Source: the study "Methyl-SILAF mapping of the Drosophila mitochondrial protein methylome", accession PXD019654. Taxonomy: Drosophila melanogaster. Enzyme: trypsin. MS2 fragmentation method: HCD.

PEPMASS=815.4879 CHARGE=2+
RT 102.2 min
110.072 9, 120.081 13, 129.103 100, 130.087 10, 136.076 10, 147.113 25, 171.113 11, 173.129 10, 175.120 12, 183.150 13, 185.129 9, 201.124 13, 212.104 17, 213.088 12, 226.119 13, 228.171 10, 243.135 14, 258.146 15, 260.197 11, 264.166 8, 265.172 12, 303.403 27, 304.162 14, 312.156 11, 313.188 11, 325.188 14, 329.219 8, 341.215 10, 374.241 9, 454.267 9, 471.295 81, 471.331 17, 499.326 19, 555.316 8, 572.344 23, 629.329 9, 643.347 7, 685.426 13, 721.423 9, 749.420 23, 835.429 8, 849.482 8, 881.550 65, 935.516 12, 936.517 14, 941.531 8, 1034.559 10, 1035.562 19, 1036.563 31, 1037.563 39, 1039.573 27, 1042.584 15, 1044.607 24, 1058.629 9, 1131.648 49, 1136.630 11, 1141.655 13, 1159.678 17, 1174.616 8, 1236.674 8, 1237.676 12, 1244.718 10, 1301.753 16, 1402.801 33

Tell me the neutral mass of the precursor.
M = (m/z − 1.00728) × 2 = 1628.961 Da.

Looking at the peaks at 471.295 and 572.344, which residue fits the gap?
With a residue mass of 101.048, threonine (T) matches the gap of 101.049.

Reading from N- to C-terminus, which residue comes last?
That is lysine (K).

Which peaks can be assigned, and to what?
147.113 [y1 +K], 260.197 [y2 +L], 374.241 [y3 +N], 471.295 [y4 +P], 572.344 [y5 +T], 685.426 [y6 +L], 881.550 [y8 +PV], 1044.607 [y9 +Y], 1131.648 [y10 +S], 1244.718 [y11 +I], 1301.753 [y12 +G], 1402.801 [y13 +T], 228.171 [b2 +KV], 329.219 [b3 +T], 499.326 [b5 +GI], 749.420 [b7 +SY], 1058.629 [b10 +PVL], 1159.678 [b11 +T], 129.103 [y1-18], 130.087 [y1-17], 454.267 [y4-17], 555.316 [y5-17], 471.331 [a5], 721.423 [a7], 171.113 [internal GI], 173.129 [internal VT-28], 201.124 [internal VT], 212.104 [internal PN], 258.146 [internal VTG], 325.188 [internal PNL], 136.076 [imm. Y]

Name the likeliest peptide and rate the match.
- KVTGISYPVLTPNLK	0.99